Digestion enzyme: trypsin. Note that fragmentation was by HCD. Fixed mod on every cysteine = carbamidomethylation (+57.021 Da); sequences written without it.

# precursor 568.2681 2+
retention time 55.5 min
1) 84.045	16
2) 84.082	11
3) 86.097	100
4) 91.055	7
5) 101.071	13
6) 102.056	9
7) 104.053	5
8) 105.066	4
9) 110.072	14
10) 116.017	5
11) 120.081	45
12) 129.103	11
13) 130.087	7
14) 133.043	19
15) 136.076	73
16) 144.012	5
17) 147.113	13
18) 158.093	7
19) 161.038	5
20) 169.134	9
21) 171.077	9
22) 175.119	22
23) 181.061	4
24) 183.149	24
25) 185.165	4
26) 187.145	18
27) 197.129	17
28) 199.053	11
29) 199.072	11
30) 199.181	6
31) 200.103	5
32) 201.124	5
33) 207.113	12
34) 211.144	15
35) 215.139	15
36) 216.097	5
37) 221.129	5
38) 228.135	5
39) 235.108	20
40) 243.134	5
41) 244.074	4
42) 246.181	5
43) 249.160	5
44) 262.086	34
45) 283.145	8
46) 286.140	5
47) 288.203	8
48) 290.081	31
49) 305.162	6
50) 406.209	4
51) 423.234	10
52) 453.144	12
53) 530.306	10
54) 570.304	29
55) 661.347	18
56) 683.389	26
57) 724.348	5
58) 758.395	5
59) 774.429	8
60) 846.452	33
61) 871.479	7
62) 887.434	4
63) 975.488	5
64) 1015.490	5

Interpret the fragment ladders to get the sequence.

Charge 2+ and m/z 568.2681 put the neutral mass of the precursor at 1134.522 Da.

y ladder as read from the C-terminus, with water plus a proton (19.018) as the base:
y1 175.119: +156.101 = R
y3 423.234: +248.115 = a gap (could be F + T, in either order)
y4 570.304: +147.070 = F
y5 683.389: +113.085 = L/I
y6 846.452: +163.063 = Y
y7 975.488: +129.036 = E
Delta mass, final y ion to intact peptide (MH+): 160.04 = C(+57.02)

Stepping through the b ions from the N-terminus, beginning from a proton (1.007):
b2 290.081: +289.074 = a gap (could be C(+57.02) + E, in either order)
b3 453.144: +163.063 = Y

So far the sequence reads CEYLF[248.115 Da]R, with masses in place of the unread parts. Each L may be isoleucine.

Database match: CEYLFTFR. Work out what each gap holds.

The gap of 248.115 is TF, calculated 248.116.
The peptide's calculated mass is 1134.517 Da.

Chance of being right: 99%
Ion assignments: 86.097 (imm(L/I)) | 136.076 (imm(Y)) | 120.081 (imm(F)) | 262.086 (a2) | 846.452 (y6) | 290.081 (b2) | 570.304 (y4) | 683.389 (y5) | 175.119 (y1) | 133.043 (a1) | 84.045 (imm(E-H2O)) | 453.144 (b3) | 423.234 (y3) | 102.056 (imm(E)) | 158.093 (y1-NH3) | 305.162 (y2-NH3) | 975.488 (y7) | 406.209 (y3-NH3)
Apparently also in the isolation window: DFPLMAAVNR, 2+, precursor 567.29. Ions: 530.306 (y5) | 661.347 (y6) | 774.429 (y7) | 871.479 (y8)